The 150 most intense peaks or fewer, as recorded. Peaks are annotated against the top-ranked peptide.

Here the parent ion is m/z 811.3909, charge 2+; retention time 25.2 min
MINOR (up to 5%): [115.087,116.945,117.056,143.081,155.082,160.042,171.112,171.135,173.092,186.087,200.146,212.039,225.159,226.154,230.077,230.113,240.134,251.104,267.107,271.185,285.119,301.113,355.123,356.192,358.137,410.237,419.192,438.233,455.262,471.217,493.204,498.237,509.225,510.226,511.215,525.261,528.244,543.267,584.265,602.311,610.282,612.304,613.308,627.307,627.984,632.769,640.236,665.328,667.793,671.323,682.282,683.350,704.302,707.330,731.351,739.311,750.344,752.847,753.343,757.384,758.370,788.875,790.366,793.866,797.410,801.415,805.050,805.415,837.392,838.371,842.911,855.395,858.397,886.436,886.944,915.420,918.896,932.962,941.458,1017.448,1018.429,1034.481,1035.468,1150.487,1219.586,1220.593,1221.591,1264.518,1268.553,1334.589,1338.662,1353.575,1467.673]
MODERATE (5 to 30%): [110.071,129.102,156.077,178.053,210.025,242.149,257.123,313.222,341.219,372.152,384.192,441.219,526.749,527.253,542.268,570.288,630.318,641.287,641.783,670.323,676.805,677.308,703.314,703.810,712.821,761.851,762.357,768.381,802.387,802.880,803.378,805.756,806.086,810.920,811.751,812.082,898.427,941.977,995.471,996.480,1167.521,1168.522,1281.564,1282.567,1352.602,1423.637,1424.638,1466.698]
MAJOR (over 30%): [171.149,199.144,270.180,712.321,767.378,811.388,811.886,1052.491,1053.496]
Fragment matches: 110.07 imm(H); 115.09 internal-AA-CO; 143.08 internal-AA; 155.08 internal-GP; 156.08 y1; 171.11 internal-VA; 171.15 a2; 186.09 internal-AN; 199.14 b2; 200.15 b2 iso1; 230.08 internal-ND; 230.11 internal-QT; 242.15 internal-VAA; 257.12 internal-AAN; 267.11 y2-H2O; 270.18 b3; 271.19 b3 iso1; 285.12 y2; 301.11 internal-AND; 313.22 a4; 341.22 b4; 356.19 internal-VAAN; 358.14 internal-ANDG; 372.15 internal-AAND; 438.23 b5-NH3; 441.22 y3; 455.26 b5; 498.24 y8^2; 526.75 y9^2; 527.25 y9^2 iso1; 542.27 y4; 543.27 y4 iso1; 570.29 b6; 584.27 y10^2; 610.28 b7-NH3; 627.31 b7; 632.77 y11-NH3^2; 641.29 y11^2; 641.78 y11^2 iso1; 667.79 y12-H2O^2; 670.32 y5; 671.32 y5 iso1; 676.81 y12^2; 677.31 y12^2 iso1; 703.31 y13-H2O^2; 703.81 y13-NH3^2; 707.33 b8-NH3; 712.32 y13^2; 712.82 y13^2 iso1; 750.34 y6-NH3; 752.85 y14-H2O^2; 753.34 y14-NH3^2; 761.85 y14^2; 762.36 y14^2 iso1; 767.38 y6; 768.38 y6 iso1; 802.39 p-H2O^2; 802.88 p-NH3^2; 803.38 p-NH3^2 iso1; 811.39 p^2; 811.89 p^2 iso1; 837.39 b9-H2O; 838.37 b9-NH3; 855.40 b9; 898.43 y7; 995.47 y8; 996.48 y8 iso1; 1034.48 y9-H2O; 1035.47 y9-NH3; 1052.49 y9; 1053.50 y9 iso1; 1150.49 y10-NH3; 1167.52 y10; 1168.52 y10 iso1; 1281.56 y11; 1282.57 y11 iso1; 1334.59 y12-H2O; 1352.60 y12; 1423.64 y13; 1424.64 y13 iso1; 1466.70 b14
Call: VVAANDGPMPQTREH
Confidence: 99%
Molecular formula: C67H108N22O23S
Error: -0.4 ppm
Protein match: Elongation factor Tu, mitochondrial (TUFM, P49411)
Location: 153-167
Precursor neutral mass: 1620.767 Da
Peptide ends: one end was not made by the enzyme

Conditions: Source organism: Homo sapiens. Sample conditions: material: prefrontal cortex, sarkosyl-insoluble filament extract; clinical group: FTLD-TDP type C; extract: sarkosyl-insoluble, chymotrypsin digest; fraction: 1. Proteins were digested with chymotrypsin. How were the spectra acquired? On Q Exactive Plus, using HCD.